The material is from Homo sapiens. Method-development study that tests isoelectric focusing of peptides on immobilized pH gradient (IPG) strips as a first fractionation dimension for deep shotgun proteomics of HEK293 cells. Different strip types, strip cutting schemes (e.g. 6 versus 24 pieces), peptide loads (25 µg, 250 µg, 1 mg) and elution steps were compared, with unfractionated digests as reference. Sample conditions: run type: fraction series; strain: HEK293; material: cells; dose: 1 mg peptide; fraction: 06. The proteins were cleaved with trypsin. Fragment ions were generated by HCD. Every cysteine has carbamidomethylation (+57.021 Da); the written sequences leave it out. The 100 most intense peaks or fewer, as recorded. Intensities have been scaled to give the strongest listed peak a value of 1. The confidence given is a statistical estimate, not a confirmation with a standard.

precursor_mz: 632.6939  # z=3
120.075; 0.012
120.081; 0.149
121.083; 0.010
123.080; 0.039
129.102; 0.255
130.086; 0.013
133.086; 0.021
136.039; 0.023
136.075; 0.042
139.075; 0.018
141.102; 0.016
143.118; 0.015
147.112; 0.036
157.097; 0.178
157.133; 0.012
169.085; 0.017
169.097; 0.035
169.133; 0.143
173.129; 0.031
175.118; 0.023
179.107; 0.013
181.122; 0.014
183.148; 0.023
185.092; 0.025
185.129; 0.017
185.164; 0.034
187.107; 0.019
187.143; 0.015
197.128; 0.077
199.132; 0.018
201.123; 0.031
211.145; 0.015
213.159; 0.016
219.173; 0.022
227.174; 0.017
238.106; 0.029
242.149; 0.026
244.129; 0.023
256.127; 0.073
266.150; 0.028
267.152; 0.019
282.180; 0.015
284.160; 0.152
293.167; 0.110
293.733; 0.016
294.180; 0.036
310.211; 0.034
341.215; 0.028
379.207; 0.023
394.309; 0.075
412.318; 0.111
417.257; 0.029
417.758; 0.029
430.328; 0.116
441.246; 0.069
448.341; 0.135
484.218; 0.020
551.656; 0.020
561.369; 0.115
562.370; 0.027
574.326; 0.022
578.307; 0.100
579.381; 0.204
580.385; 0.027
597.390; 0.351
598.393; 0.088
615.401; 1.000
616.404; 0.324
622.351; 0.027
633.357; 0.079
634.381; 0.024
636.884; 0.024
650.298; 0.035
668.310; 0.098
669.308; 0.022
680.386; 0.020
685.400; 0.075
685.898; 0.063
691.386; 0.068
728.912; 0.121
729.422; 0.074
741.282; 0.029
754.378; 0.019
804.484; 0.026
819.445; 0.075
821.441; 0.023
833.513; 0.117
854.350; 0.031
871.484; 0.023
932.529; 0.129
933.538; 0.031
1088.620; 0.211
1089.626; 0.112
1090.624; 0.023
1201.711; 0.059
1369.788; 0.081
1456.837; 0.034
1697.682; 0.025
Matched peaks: y1 = 147.112, y2 = 294.180, y3 = 441.246, y4 = 578.307, y5 = 691.386, y6 = 819.445, y7 = 932.529, y9 = 1088.620, y10 = 1201.711, y11 2+ = 636.884, y12 = 1369.788, y12 2+ = 685.400, y13 = 1456.837, y13 2+ = 728.912, y15 3+ = 551.656, b1 = 157.097, b2 = 244.129, y1-NH3 = 130.086, a1 = 129.102, int(ALG) = 242.149, int(SPA) = 256.127, int(SPV-H2O) = 266.150, int(PAL) = 282.180, int(SPV) = 284.160, int(VLQ) = 341.215, int(QLH) = 379.207, imm F = 120.081, imm F 13C = 121.083, y12 2+ 13C = 685.898, y7 13C = 933.538, y9 13C = 1089.626, y9 13C2 = 1090.624
Possible identities:
1. [Carbamyl]-LSPVSPALGVLQLHFFK [very strong]
Modifications: carbamylation on the N-terminus | Error: -3.7 ppm | Cleavages seen: 14 of 16 | From protein: tRNA wybutosine-synthesizing protein 4 (LCMT2, O60294) | Protein's organism: Homo sapiens | Measured neutral mass: 1895.060 Da | Stretches of unproven order: P3-V4, G9-V10